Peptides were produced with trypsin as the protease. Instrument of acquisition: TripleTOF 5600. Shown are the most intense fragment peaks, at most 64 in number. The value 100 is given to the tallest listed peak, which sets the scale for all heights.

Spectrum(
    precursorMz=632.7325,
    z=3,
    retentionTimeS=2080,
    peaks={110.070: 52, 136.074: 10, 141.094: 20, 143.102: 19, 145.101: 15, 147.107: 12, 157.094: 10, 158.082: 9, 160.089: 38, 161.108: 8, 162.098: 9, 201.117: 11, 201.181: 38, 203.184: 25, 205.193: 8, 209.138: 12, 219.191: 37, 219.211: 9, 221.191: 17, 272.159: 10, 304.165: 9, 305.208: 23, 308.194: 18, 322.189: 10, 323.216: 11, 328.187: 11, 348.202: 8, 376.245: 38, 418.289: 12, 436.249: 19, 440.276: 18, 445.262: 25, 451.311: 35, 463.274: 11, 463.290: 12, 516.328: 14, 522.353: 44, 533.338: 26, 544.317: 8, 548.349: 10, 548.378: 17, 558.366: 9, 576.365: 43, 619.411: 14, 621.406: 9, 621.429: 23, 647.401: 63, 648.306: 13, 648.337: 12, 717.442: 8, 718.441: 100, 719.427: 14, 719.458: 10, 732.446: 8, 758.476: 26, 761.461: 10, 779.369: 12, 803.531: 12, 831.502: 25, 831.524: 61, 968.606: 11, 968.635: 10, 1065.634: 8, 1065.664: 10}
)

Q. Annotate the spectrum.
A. 718.441 = b5; 647.401 = b4; 831.524 = b6; 110.070 = imm H; 522.353 = y2; 576.365 = b3; 376.245 = b1; 451.311 = y1; 758.476 = y4; 533.338 = y7^2; 621.429 = y3; 308.194 = LPP internal; 548.378 = a3; 803.531 = a6; 463.274 = b2; 968.606 = y6; 1065.664 = y7; 272.159 = SLA internal; 558.366 = b3-H2O; 348.202 = PLH internal

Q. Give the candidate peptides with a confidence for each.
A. (+304.21)-ASLAALPPLHVAK(+304.21), 99%

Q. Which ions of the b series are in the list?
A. b1, b2, b3, b4, b5 and b6.

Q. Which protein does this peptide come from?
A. Dynactin subunit 1 (Dctn1, O08788), residues 1121 to 1133.

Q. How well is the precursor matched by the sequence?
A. Referenced to the computed m/z of 632.7345, the error is -3.2 ppm.